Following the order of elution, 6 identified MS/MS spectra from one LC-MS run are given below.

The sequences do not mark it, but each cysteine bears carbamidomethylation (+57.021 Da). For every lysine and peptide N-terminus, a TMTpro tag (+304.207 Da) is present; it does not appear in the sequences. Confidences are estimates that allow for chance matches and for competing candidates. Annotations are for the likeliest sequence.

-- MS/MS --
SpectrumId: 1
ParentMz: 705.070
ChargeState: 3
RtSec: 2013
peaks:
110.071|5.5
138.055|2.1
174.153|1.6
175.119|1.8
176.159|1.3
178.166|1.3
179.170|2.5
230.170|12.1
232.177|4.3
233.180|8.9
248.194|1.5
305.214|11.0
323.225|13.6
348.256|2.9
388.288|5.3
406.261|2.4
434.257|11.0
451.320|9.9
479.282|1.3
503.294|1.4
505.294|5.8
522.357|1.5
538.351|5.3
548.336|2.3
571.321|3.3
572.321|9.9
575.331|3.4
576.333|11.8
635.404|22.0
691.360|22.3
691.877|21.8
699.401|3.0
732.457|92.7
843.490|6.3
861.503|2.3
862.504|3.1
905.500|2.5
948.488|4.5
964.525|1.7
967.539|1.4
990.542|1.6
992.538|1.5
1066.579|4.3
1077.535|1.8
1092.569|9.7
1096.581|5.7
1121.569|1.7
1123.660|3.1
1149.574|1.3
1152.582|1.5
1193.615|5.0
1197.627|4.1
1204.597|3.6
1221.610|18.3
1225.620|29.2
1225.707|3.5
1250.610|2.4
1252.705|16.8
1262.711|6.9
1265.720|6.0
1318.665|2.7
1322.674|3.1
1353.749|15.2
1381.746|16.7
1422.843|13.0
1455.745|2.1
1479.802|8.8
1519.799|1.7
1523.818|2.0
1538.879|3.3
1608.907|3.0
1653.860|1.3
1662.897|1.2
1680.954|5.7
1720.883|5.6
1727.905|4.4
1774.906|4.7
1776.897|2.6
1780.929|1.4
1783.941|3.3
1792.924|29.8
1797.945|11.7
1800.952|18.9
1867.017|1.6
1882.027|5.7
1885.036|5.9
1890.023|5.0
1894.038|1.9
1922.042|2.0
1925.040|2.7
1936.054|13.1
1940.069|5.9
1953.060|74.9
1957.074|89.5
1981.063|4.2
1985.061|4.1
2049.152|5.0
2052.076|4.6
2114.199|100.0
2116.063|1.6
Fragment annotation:
  305.214 intact tag
  406.261 a1
  434.257 b1
  451.320 y1
  505.294 b2
  538.351 y2
  548.336 a3
  576.333 b3
  635.404 y3
  691.360 b4
  699.401 precursor-NH3^3
  732.457 y4
  843.490 y5-H2O
  861.503 y5
  990.542 y6
  1123.660 b5
  1252.705 b6
  1353.749 a7
  1381.746 b7
  1422.843 y7
  1608.907 y9
Call: EAADKEEPPSK, very high
Share of listed intensity explained: 29% | Bonds covered: 10 of 10 | Neutral mass: 2112.188 Da | Residues the ladder does not order: none

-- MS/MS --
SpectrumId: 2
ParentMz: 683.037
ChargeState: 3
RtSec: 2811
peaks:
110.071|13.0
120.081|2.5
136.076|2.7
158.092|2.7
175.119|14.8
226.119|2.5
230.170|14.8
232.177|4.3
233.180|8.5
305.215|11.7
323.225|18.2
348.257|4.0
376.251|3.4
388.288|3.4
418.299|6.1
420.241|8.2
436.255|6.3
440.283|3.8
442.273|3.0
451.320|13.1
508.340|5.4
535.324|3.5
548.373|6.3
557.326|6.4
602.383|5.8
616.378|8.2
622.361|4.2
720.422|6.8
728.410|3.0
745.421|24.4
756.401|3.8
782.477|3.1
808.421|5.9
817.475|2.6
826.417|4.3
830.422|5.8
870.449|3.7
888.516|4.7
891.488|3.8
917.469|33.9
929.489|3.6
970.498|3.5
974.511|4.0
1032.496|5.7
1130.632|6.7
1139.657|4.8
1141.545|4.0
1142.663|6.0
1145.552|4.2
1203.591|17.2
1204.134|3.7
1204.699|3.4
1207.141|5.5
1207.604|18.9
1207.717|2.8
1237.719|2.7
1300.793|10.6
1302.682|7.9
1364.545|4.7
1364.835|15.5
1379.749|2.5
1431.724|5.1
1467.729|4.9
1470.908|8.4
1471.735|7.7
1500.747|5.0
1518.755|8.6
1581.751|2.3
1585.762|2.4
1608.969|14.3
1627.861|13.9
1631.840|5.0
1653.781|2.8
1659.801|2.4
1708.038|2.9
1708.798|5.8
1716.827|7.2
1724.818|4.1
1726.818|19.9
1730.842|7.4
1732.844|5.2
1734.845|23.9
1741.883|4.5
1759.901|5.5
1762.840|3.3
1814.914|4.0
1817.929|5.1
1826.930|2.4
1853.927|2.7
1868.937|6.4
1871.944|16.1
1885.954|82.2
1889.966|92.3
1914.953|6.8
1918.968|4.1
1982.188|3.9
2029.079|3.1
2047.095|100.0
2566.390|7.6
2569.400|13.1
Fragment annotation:
  136.076 imm Y
  158.092 y1-NH3
  175.119 y1
  305.215 intact tag
  420.241 b1
  616.378 y5
  745.421 y6
  917.469 y8
  1032.496 y9
  1130.632 b4
  1302.682 b6
  1431.724 b7
  1500.747 b8-H2O
  1518.755 b8
  1627.861 y11
  1631.840 b9
  1741.883 b10-H2O
  1759.901 b10
  2047.095 precursor
Call: DYKDGDESLQLR, very high
Share of listed intensity explained: 29% | Bonds covered: 9 of 11 | Protein: Unconventional myosin-Vb (Myo5b, P70569) | Protein's organism: Rattus norvegicus | Neutral mass: 2046.089 Da | Residues the ladder does not order: Y2-K3, G5-D6

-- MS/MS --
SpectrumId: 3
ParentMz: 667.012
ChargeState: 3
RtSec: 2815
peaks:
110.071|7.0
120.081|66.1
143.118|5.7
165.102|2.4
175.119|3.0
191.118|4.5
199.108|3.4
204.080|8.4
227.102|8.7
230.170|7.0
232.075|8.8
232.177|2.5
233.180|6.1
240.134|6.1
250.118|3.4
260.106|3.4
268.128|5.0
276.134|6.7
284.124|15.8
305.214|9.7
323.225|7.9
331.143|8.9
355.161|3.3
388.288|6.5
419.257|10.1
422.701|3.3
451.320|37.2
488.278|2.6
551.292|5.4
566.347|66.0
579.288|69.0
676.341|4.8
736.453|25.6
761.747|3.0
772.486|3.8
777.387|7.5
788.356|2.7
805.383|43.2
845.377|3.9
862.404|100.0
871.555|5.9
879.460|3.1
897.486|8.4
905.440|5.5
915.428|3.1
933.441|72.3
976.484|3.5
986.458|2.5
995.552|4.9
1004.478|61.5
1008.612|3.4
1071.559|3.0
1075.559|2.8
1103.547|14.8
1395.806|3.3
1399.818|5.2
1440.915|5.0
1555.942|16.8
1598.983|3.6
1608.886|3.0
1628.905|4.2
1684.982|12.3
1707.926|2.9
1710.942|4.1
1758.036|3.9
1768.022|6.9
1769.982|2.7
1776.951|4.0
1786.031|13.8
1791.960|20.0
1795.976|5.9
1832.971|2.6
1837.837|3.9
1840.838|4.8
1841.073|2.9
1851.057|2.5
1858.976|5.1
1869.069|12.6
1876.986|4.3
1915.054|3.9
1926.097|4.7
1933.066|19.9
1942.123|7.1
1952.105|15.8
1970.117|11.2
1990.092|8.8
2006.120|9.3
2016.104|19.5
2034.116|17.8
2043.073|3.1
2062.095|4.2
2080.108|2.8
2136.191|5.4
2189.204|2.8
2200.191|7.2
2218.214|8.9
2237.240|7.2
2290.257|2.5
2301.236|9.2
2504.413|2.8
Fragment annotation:
  199.108 internal PE-CO
  204.080 internal CA-CO
  227.102 internal PE
  232.075 internal CA
  260.106 internal VC
  284.124 internal PEG
  305.214 intact tag
  331.143 internal AVC
  355.161 internal PEGA
  419.257 b1
  451.320 y1
  551.292 a2
  566.347 y2
  579.288 b2
  676.341 b3
  736.453 y4
  777.387 a4
  788.356 b4-NH3
  805.383 b4
  845.377 b5-NH3
  862.404 b5
  879.460 y5-NH3
  915.428 b6-H2O
  933.441 b6
  976.484 a7
  995.552 y6
  1004.478 b7
  1075.559 a8
  1103.547 b8
Call: NCPEGAAVCAVDK, very high
Share of listed intensity explained: 54% | Bonds covered: 11 of 12 | Protein: Cation-independent mannose-6-phosphate receptor (Igf2r, G3V824) | Protein's organism: Rattus norvegicus | Neutral mass: 1998.014 Da | Residues the ladder does not order: A10-V11

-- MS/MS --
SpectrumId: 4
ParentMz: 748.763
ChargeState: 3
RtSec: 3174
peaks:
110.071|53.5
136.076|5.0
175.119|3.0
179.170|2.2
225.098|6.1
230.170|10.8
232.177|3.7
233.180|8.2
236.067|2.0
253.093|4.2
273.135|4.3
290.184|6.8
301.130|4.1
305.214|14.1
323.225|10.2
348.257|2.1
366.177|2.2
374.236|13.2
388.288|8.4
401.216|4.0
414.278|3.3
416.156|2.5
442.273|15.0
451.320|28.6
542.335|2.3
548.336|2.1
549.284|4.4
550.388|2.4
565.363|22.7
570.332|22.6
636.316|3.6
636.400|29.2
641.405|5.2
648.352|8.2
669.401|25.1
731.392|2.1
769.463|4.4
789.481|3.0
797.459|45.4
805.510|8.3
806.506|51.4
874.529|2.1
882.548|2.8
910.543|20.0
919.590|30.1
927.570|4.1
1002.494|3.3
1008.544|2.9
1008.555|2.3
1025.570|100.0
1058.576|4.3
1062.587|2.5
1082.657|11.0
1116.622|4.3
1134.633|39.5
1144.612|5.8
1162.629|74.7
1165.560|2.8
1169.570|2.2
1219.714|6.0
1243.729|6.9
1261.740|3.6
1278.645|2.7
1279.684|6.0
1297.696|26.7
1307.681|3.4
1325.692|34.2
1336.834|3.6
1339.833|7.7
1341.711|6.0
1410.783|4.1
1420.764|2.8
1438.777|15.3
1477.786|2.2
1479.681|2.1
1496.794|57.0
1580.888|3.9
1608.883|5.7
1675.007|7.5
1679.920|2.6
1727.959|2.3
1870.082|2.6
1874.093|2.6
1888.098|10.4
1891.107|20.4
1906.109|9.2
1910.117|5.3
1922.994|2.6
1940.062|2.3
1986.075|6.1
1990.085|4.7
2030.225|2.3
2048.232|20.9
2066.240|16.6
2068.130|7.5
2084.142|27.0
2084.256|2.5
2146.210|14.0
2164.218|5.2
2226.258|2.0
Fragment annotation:
  110.071 imm H
  136.076 imm Y
  225.098 internal DH-CO
  253.093 internal DH
  273.135 internal HY-CO
  301.130 internal HY
  305.214 intact tag
  366.177 internal IDH
  414.278 a1
  416.156 internal DHY
  442.273 b1
  451.320 y1
  542.335 a2
  548.336 y2-NH3
  565.363 y2
  570.332 b2
  636.400 y3
  641.405 a3
  669.401 b3
  769.463 a4
  789.481 y5-NH3
  797.459 b4
  806.506 y5
  882.548 a5
  910.543 b5
  919.590 y6
  1008.544 b6-NH3
  1025.570 b6
  1082.657 y7
  1134.633 a7
  1144.612 b7-H2O
  1162.629 b7
  1219.714 y8
  1297.696 a8
  1307.681 b8-H2O
  1325.692 b8
  1410.783 a9
  1420.764 b9-H2O
  1438.777 b9
  1477.786 b10-H2O
  1580.888 a11
  1608.883 b11
  1679.920 b12
Call: HQVQIDHYLGLANK, very high
Share of listed intensity explained: 65% | Bonds covered: 12 of 13 | Protein: Reticulon-4 (Rtn4, Q9JK11) | Protein's organism: Rattus norvegicus | Neutral mass: 2243.267 Da | Residues the ladder does not order: G10-L11

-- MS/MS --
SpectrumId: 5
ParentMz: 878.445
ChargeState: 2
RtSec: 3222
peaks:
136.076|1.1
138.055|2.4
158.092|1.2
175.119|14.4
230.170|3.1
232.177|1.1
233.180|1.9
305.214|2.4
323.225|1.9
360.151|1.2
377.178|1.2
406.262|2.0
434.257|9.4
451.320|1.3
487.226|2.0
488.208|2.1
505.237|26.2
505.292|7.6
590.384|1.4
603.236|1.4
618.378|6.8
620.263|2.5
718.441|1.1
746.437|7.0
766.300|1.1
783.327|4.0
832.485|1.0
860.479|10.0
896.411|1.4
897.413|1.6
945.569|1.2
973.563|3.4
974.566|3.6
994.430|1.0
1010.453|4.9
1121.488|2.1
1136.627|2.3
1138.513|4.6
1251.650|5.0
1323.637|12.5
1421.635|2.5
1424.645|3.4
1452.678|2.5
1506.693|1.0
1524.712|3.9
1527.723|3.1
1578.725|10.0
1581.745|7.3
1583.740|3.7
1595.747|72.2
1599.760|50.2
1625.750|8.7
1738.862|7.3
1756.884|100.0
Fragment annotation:
  136.076 imm Y
  158.092 y1-NH3
  175.119 y1
  305.214 intact tag
  360.151 y3-NH3
  377.178 y3
  406.262 a1
  434.257 b1
  487.226 y4-H2O
  488.208 y4-NH3
  505.237 y4
  505.292 b2
  590.384 a3
  603.236 y5-NH3
  618.378 b3
  620.263 y5
  718.441 a4
  746.437 b4
  766.300 y6-NH3
  783.327 y6
  832.485 a5
  860.479 b5
  896.411 y7
  897.413 y7 M+1
  945.569 a6
  973.563 b6
  974.566 b6 M+1
  1010.453 y8
  1121.488 y9-NH3
  1136.627 b7
  1138.513 y9
  1251.650 b8
Call: EALQNIYDQSDR, very high
Share of listed intensity explained: 31% | Bonds covered: 10 of 11 | Protein: Dihydropyrimidinase-related protein 2 (Dpysl2, A0A8I6ANE0) | Protein's organism: Rattus norvegicus | Neutral mass: 1754.875 Da | Residues the ladder does not order: S10-D11

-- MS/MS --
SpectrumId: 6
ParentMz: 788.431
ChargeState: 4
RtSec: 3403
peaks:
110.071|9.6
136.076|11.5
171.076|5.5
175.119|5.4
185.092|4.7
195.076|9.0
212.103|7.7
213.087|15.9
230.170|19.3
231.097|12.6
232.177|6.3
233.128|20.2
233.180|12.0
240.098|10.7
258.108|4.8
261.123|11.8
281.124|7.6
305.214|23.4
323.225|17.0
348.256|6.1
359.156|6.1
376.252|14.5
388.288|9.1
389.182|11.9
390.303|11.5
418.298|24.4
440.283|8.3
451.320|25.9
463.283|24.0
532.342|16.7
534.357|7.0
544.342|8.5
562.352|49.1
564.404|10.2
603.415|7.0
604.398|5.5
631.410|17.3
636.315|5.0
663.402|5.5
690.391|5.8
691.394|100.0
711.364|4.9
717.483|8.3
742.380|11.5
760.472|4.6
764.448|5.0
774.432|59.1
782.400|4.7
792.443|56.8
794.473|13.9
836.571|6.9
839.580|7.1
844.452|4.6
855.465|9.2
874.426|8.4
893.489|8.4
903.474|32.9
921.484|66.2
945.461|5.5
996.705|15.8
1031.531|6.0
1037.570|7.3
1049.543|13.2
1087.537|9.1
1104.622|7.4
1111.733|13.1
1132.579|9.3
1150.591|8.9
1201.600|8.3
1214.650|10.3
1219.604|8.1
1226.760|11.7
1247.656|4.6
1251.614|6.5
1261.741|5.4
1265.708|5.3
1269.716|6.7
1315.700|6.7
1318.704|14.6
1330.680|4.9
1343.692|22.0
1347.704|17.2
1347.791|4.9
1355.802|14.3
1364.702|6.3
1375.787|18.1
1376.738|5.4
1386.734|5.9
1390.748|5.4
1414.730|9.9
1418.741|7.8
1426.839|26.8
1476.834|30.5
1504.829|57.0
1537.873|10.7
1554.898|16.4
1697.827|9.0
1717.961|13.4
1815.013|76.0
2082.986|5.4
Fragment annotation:
  136.076 imm Y
  213.087 internal ET-H2O
  231.097 internal ET
  233.128 internal PY-CO
  240.098 internal EQ-H2O
  258.108 internal EQ
  261.123 internal PY
  305.214 intact tag
  348.256 a1
  359.156 internal TEQ
  376.252 b1
  389.182 internal PYQ
  451.320 y1
  463.283 b2
  534.357 a3
  544.342 b3-H2O
  562.352 b3
  564.404 y2
  663.402 a4
  691.394 b4
  764.448 a5
  774.432 b5-H2O
  792.443 b5
  893.489 a6
  903.474 b6-H2O
  921.484 b6
  996.705 y3
  1031.531 b7-H2O
  1049.543 b7
  1111.733 y4
  1132.579 b8-H2O
  1150.591 b8
  1219.604 b9-H2O
  1226.760 y5
  1355.802 y6
  1426.839 y7
  1537.873 y8-NH3
  1554.898 y8
  1717.961 y9
  1815.013 y10
Call: ASVETEQTSVPYQAEDDKLK, very high
Share of listed intensity explained: 58% | Bonds covered: 18 of 19 | Protein: Serine/threonine-protein kinase WNK3 (Wnk3, A0A1W2Q671) | Protein's organism: Rattus norvegicus | Neutral mass: 3149.695 Da | Residues the ladder does not order: S9-V10

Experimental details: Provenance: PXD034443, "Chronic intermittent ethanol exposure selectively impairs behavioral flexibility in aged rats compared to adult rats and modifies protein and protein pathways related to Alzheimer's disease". Sampled organism(s): Rattus norvegicus. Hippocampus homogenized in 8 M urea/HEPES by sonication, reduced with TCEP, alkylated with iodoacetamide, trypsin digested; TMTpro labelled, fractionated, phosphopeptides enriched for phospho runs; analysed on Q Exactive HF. Experimental condition: material: hippocampus; time: aged (70 weeks old at start); tmt mix: ethanol gavage and water gavage rats; fraction: 18. Protease used: trypsin. Instrument: Q Exactive HF.